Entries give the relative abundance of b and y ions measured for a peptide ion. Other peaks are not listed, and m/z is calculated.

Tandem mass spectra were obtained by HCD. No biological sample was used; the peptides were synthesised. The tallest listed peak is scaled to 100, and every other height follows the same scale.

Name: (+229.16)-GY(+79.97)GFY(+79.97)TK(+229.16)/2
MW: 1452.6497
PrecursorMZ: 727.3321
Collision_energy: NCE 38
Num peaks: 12
287.192 56 b1
376.276 100 y1
477.323 49 y2
530.221 68 b2
587.243 31 b3
720.353 27 y3
734.311 39 b4
867.422 17 y4
924.443 40 y5
977.341 24 b5
1078.389 7 b6
1167.473 6 y6

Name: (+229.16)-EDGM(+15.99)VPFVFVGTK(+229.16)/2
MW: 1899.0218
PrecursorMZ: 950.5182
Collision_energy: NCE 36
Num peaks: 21
359.213 27 b1
376.276 46 y1
474.240 81 b2
477.323 25 y2
531.261 29 b3
534.345 100 y3
562.339 6 y8^2+
633.413 45 y4
678.297 49 b4
777.365 33 b5
780.482 59 y5
874.418 2 b6
879.550 21 y6
1021.486 8 b7
1026.619 8 y7
1120.555 9 b8
1123.671 91 y8
1222.740 9 y9
1267.623 4 b9
1366.691 2 b10
1426.797 2 y11

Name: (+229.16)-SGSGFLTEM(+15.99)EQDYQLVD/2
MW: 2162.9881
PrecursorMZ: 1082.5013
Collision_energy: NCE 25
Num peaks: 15
233.113 10 y2
317.202 10 b1
346.197 17 y3
461.256 15 b3
474.256 12 y4
518.277 12 b4
665.346 41 b5
778.430 100 b6
879.477 59 b7
1008.520 78 b8
1155.555 41 b9
1284.598 34 b10
1412.656 32 b11
1527.683 24 b12
1690.747 12 b13

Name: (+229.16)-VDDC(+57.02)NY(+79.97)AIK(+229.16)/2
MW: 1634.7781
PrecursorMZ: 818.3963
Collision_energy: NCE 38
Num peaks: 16
329.239 35 b1
376.276 100 y1
444.266 56 b2
489.360 25 y2
559.292 65 b3
560.397 21 y3
719.323 8 b4
803.427 6 y4
833.366 17 b5
917.469 4 y5
1076.396 12 b6
1077.500 8 y6
1147.433 13 b7
1192.527 8 y7
1260.517 8 b8
1307.554 5 y8

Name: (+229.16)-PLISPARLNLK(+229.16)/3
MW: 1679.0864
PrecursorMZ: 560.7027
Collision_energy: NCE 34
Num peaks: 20
302.205 3 y3^2+
327.223 3 b1
358.747 4 y4^2+
376.276 100 y1
436.798 7 y5^2+
440.307 56 b2
472.316 5 y6^2+
482.811 85 b7^2+
489.360 49 y2
520.843 32 y7^2+
553.391 60 b3
564.359 89 y8^2+
596.374 20 b9^2+
603.403 65 y3
620.901 60 y9^2+
640.423 88 b4
652.916 17 b10^2+
677.443 39 y10^2+
716.487 44 y4
808.513 12 b6

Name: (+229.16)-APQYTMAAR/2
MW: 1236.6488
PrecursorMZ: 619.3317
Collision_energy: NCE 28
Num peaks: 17
175.119 34 y1
246.156 2 y2
301.207 100 b1
317.193 2 y3
398.260 1 b2
448.234 1 y4
469.232 10 y8^2+
526.319 5 b3
549.281 3 y5
689.382 5 b4
712.345 3 y6
790.430 7 b5
840.403 1 y7
921.470 4 b6
937.456 47 y8
992.507 5 b7
1063.544 8 b8

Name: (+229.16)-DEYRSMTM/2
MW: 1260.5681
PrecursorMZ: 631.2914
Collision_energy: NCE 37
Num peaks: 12
150.058 27 y1
251.106 39 y2
345.197 56 b1
397.206 48 b4^2+
440.722 17 b5^2+
474.240 83 b2
506.242 16 b6^2+
556.766 22 b7^2+
625.280 9 y5
637.303 52 b3
788.343 84 y6
917.386 100 y7

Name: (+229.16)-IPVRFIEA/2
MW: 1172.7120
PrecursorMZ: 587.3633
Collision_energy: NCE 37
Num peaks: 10
219.098 2 y2
343.254 59 b1
348.242 20 b4^2+
421.776 6 b5^2+
478.318 6 b6^2+
539.375 8 b3
542.839 21 b7^2+
635.351 3 y5
734.420 2 y6
831.472 100 y7

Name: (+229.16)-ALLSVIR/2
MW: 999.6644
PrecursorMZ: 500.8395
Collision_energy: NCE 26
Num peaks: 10
175.119 100 y1
301.207 15 b1
414.291 15 b2
474.303 7 y4
527.375 14 b3
587.388 11 y5
614.407 24 b4
700.472 26 y6
713.476 92 b5
826.560 79 b6

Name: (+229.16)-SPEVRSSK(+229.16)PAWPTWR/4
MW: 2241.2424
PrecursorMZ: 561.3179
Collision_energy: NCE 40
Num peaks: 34
175.119 72 y1
280.153 4 y4^2+
317.202 34 b1
361.198 6 y2
399.737 10 b5^2+
414.255 1 b2
443.935 4 b8^3+
457.238 1 y7^2+
462.246 7 y3
476.285 1 b9^3+
499.965 22 b10^3+
543.298 100 b3
559.299 44 y4
561.991 15 b11^3+
567.325 75 y12^3+
594.342 6 b12^3+
628.024 10 b13^3+
635.867 6 y8^2+
642.366 10 b4
642.690 9 y14^3+
665.398 3 b8^2+
679.383 9 y9^2+
690.051 16 b14^3+
722.899 21 y10^2+
745.378 13 y5
749.443 12 b10^2+
800.949 1 y11^2+
816.415 7 y6
842.483 7 b11^2+
850.483 4 y12^2+
913.468 35 y7
941.533 4 b13^2+
963.531 6 y14^2+
972.531 4 b7

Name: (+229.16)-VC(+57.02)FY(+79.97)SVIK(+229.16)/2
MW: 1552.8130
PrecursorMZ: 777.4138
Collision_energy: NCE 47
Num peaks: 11
329.239 100 b1
376.276 94 y1
489.269 67 b2
489.360 41 y2
588.428 10 y3
636.338 30 b3
675.460 14 y4
879.367 11 b4
918.490 1 y5
966.399 9 b5
1065.468 2 b6

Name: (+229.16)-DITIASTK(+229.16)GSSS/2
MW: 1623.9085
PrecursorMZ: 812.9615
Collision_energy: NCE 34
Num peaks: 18
345.197 100 b1
458.281 35 b2
559.329 55 b3
644.897 19 b8^2+
672.413 30 b4
673.408 17 b9^2+
694.393 13 y5
716.924 14 b10^2+
743.450 25 b5
760.440 12 b11^2+
795.441 15 y6
830.482 11 b6
882.473 22 y7
931.530 3 b7
953.510 29 y8
1066.594 9 y9
1167.642 16 y10
1280.726 8 y11